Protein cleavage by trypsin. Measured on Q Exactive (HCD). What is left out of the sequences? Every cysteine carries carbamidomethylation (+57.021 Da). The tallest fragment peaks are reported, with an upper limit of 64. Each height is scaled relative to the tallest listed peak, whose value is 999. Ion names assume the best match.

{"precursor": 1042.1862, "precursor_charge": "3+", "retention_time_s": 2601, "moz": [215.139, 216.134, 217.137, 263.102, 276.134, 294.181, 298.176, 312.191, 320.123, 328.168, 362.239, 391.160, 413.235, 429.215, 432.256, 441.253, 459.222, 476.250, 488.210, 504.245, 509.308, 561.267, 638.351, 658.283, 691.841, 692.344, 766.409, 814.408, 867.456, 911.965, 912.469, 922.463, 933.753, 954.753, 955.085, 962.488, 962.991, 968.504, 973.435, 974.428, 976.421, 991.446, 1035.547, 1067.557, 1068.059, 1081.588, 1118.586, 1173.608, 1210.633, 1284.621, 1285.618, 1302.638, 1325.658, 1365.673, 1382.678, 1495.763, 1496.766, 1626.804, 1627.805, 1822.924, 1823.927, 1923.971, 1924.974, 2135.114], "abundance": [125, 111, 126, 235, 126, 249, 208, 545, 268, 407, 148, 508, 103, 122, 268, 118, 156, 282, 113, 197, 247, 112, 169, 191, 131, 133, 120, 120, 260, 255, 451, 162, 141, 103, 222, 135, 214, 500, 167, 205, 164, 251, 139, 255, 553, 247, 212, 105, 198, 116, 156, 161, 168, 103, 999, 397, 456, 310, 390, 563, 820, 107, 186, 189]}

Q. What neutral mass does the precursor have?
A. 3123.537 Da, obtained as 3 × (m/z − 1.00728).

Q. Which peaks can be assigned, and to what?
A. y3 at 362.239 | y4 at 509.308 | y5 at 638.351 | y6 at 766.409 | y7 at 867.456 | y8 at 968.504 | y9 at 1081.588 | y10 at 1210.633 | y11 at 1325.658 | y12 at 1382.678 | y12^2+ at 691.841 | y13 at 1495.763 | y14 at 1626.804 | y16 at 1822.924 | y16^2+ at 911.965 | y17 at 1923.971 | y17^2+ at 962.488 | y19^2+ at 1067.557 | b3 at 276.134 | b4 at 391.160 | b5 at 504.245 | b6 at 561.267 | b10 at 991.446 | b13 at 1302.638 | y21-NH3^2+ at 1173.608 | b7-NH3 at 658.283 | b10-H2O at 973.435 | b10-NH3 at 974.428 | b13-H2O at 1284.621 | a5 at 476.250 | int(IT) at 215.139 | int(SK) at 216.134 | int(FD) at 263.102 | int(TPI-H2O) at 294.181 | int(TPV) at 298.176 | int(TPI) at 312.191 | int(GFD) at 320.123 | int(PVM) at 328.168 | int(TPVM) at 429.215 | int(PVMI) at 441.253 | y12^2+ M+1 at 692.344 | y16^2+ M+1 at 912.469 | y17^2+ M+1 at 962.991 | y19^2+ M+1 at 1068.059 | b13-H2O M+1 at 1285.618 | y13 M+1 at 1496.766 | y14 M+1 at 1627.805 | y16 M+1 at 1823.927 | y17 M+1 at 1924.974

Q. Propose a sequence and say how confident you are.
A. AGFDLGNSQTPITPVMIGDEITTQEFSKK - 99%

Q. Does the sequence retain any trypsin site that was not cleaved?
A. After K28; 1 in total.

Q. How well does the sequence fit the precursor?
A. Referenced to the computed m/z of 1042.1884, the error is -2.1 ppm.